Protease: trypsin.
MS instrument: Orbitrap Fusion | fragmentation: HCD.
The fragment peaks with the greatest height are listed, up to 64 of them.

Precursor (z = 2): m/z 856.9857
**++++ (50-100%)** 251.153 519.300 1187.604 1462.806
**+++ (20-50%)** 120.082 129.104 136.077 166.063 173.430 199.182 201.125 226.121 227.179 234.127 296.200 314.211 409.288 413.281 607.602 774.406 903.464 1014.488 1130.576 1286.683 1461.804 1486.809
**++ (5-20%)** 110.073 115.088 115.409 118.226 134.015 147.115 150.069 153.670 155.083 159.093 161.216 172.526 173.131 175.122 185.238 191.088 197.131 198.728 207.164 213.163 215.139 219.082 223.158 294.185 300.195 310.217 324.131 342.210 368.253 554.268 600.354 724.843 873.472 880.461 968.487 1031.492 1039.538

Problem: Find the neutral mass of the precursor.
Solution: 1711.957 Da, which is the difference m/z − 1.00728 multiplied by 2.

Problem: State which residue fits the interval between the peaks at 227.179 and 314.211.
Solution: The gap equals 87.032 and corresponds to serine (S), which has a residue mass of 87.032.

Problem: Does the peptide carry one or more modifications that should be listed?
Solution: No.

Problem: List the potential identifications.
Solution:
1) LLSLVGVQEGVDNIEK (confidence 99%)

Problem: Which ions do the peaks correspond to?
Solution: [(147.115, "y1"), (774.406, "y7"), (903.464, "y8"), (1130.576, "y10"), (1187.604, "y11"), (1286.683, "y12"), (1486.809, "y14"), (227.179, "b2"), (314.211, "b3"), (129.104, "y1-H2O"), (1014.488, "y9-NH3"), (296.200, "b3-H2O"), (409.288, "b4-H2O"), (199.182, "a2"), (300.195, "SLV internal"), (413.281, "LSLV internal")]

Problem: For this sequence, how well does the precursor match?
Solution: Compared with the calculated m/z (856.9751), the error amounts to +12.4 ppm.